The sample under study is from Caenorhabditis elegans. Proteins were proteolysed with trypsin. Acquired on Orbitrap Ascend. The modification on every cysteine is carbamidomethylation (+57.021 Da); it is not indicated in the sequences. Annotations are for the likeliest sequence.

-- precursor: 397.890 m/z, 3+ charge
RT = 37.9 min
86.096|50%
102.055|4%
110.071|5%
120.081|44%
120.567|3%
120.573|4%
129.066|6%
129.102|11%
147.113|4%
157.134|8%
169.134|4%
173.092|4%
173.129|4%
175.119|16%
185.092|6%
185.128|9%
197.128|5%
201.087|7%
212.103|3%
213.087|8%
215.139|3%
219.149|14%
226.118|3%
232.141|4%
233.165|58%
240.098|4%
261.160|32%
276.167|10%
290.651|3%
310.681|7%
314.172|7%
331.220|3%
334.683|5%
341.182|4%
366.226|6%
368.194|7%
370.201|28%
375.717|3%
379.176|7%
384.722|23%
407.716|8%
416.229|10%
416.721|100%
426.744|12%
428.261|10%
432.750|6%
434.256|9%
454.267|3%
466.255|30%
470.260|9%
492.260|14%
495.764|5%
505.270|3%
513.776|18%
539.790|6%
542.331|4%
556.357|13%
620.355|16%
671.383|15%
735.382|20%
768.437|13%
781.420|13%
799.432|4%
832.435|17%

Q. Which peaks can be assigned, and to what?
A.
imm. L/I	86.096
imm. F	120.081
int VP-CO	169.134
y1+	175.119
int PN(+0.98)-CO	185.092
int VP	197.128
int PN(+0.98)	213.087
y2+	232.141
a2+	233.165
b2+	261.160
y5++	310.681
int PN(+0.98)K	341.182
y6++	368.194
y3+	379.176
y7-CH4SO++	384.722
y7++	416.721
y4-CH4SO+	428.261
y8-CH4SO++	434.256
int PN(+0.98)KL	454.267
y8++	466.255
y4+	492.260
y9++	539.790
y5-CH4SO+	556.357
y5+	620.355
y6-CH4SO+	671.383
y6+	735.382
y7-CH4SO+	768.437
y7+	832.435

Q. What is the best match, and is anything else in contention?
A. LFVPN(+0.98)KLM(+15.99)GR 99%